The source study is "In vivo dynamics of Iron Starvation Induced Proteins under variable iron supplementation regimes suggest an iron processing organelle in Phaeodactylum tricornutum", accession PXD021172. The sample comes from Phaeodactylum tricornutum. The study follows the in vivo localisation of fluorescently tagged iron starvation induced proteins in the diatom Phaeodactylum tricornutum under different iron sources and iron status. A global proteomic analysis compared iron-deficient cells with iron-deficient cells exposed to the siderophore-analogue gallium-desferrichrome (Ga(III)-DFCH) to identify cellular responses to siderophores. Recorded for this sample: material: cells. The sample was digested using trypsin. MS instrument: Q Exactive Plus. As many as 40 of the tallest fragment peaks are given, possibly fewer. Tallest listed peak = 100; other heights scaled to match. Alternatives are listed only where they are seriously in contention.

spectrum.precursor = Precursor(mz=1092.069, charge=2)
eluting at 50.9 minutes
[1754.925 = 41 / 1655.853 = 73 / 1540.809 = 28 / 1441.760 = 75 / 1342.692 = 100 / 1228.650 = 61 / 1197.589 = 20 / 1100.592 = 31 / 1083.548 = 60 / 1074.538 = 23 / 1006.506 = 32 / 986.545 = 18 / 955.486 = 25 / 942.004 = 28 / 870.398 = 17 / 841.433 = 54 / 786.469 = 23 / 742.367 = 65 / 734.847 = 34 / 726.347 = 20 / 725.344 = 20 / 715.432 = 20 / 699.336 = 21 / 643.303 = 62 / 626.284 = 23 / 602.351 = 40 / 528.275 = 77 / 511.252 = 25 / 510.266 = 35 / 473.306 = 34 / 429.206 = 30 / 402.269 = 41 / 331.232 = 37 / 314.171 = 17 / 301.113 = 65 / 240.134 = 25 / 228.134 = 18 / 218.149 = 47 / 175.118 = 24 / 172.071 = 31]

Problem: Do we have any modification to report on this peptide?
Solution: The answer is no.

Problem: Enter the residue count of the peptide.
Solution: It contains 22 residues.

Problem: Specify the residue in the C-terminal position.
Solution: Lysine, symbol K.

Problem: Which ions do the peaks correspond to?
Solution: 172.071 is b2, 218.149 is y2, 301.113 is b3, 314.171 is internal VDV, 331.232 is y3, 402.269 is y4, 429.206 is b4, 473.306 is y5, 510.266 is b5-H2O, 511.252 is b5-NH3, 528.275 is b5, 602.351 is y6, 626.284 is b6-NH3, 643.303 is b6, 699.336 is b14²⁺, 715.432 is y7, 725.344 is b7-NH3, 726.347 is b15-NH3²⁺, 734.847 is b15²⁺, 742.367 is b7, 786.469 is y8, 841.433 is b8, 942.004 is y19²⁺, 955.486 is b9, 986.545 is y10, 1083.548 is b11, 1100.592 is y11, 1197.589 is b12, 1228.650 is y13, 1342.692 is y14, 1441.760 is y15, 1540.809 is y16, 1655.853 is y17, 1754.925 is y18

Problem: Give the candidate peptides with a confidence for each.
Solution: NGEKVDVVNGANAEAIEAAIAK
Match confidence: very strong, 99%

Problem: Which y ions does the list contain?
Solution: y2, y3, y4, y5, y6, y7, y8, y10, y11, y13, y14, y15, y16, y17, y18 and y19.